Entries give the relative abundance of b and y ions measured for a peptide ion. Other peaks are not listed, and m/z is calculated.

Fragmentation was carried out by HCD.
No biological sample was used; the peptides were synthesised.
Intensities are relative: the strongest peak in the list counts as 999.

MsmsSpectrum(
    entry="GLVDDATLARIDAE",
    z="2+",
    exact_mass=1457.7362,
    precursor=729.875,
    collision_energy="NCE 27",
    moz=np.array([171.113,219.098,270.181,385.208,500.235,620.830,644.823,656.349,672.320,674.347,785.404,856.441,959.516,1074.543,1189.570,1240.653,1288.638]),
    ab=np.array([609,220,370,170,120,180,50,160,50,370,110,30,380,400,999,420,210]),
    label=["b2","y2","b3","b4","b5","b12(2+)","y12(2+)","b13(2+)","b7","y6","b8","b9","y9","y10","y11","b12","y12"]
)

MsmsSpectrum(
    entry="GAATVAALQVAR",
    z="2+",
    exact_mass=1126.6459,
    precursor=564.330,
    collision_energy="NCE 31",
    moz=np.array([129.066,175.119,200.103,246.156,301.151,345.224,364.724,400.219,471.256,473.283,542.293,586.367,655.377,657.404,728.441,827.510,928.557,999.595]),
    ab=np.array([70,130,100,60,140,60,10,40,20,150,20,200,10,400,999,310,90,30]),
    label=["b2","y1","b3","y2","b4","y3","y7(2+)","b5","b6","y4","b7","y5","b8","y6","y7","y8","y9","y10"]
)

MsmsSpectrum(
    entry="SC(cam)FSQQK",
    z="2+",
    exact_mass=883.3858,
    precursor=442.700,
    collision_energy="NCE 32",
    moz=np.array([147.113,248.070,275.171,395.138,399.184,403.230,490.262,637.330,797.361]),
    ab=np.array([170,460,200,50,90,70,579,999,40]),
    label=["y1","b2","y2","b3","y6(2+)","y3","y4","y5","y6"]
)

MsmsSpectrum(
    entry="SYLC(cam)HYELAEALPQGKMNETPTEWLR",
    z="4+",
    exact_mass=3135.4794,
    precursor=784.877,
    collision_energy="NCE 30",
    moz=np.array([175.119,251.103,288.203,401.216,474.282,533.737,562.947,569.255,603.325,633.777,669.295,704.373,731.361,795.391,801.425,824.340,843.917,888.409,900.459,902.473,935.978,953.382,1000.499,1031.516,1066.466,1137.503,1145.559,1266.546,1276.599,1337.583,1450.667,1461.715]),
    ab=np.array([117,83,33,183,83,33,67,133,83,216,117,83,150,83,549,33,999,33,133,183,50,183,83,50,166,166,100,100,100,216,50,50]),
    label=["y1","b2","y2","y6(2+)","y3","b8(2+)","y14(3+)","b9(2+)","y4","b10(2+)","b11(2+)","y5","y12(2+)","y13(2+)","y6","b6","y14(2+)","b23(3+)","y15(2+)","y7","y16(2+)","b7","y17(2+)","y8","b8","b9","y9","b10","y10","b11","b12","y12"]
)

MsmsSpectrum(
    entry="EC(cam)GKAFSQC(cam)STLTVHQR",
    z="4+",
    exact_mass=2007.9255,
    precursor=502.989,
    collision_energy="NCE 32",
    moz=np.array([175.119,220.622,270.156,290.081,303.178,320.680,367.854,377.222,427.746,440.236,471.262,539.305,546.234,551.277,573.958,615.306,627.302,640.353,658.822,693.302,732.357,753.437,767.875,854.484,941.516,1101.547]),
    ab=np.array([250,160,90,50,320,190,50,220,210,839,529,549,50,609,130,60,30,999,120,30,90,310,70,210,120,30]),
    label=["y1","y3(2+)","y4(2+)","b2","y2","y5(2+)","y9(3+)","y6(2+)","y7(2+)","y3","y8(2+)","y4","b5","y9(2+)","y15(3+)","y10(2+)","y16(3+)","y5","y11(2+)","b6","y12(2+)","y6","y13(2+)","y7","y8","y9"]
)

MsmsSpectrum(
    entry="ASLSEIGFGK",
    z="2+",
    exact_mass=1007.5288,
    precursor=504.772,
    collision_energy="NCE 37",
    moz=np.array([147.113,159.076,204.134,272.160,351.203,359.193,408.224,521.308,650.351,737.383,850.467,937.499]),
    ab=np.array([120,320,609,20,440,40,999,639,250,989,180,70]),
    label=["y1","b2","y2","b3","y3","b4","y4","y5","y6","y7","y8","y9"]
)

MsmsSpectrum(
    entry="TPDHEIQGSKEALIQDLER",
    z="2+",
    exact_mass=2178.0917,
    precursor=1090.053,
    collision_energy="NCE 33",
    moz=np.array([175.119,417.246,451.194,532.273,580.236,660.331,693.320,773.415,800.439,821.379,864.960,878.400,886.499,933.489,957.536,991.003,1039.529,1086.579,1093.527,1214.674,1301.706,1358.727,1406.691,1486.786,1599.870,1728.913]),
    ab=np.array([377,550,275,133,693,235,418,265,71,285,173,112,163,999,336,245,224,224,61,133,133,550,51,326,265,51]),
    label=["y1","y3","b4","y4","b5","y5","b6","y6","y14(2+)","b7","y15(2+)","b8","y7","y16(2+)","y8","y17(2+)","y18(2+)","y9","b10","y10","y11","y12","b13","y13","y14","y15"]
)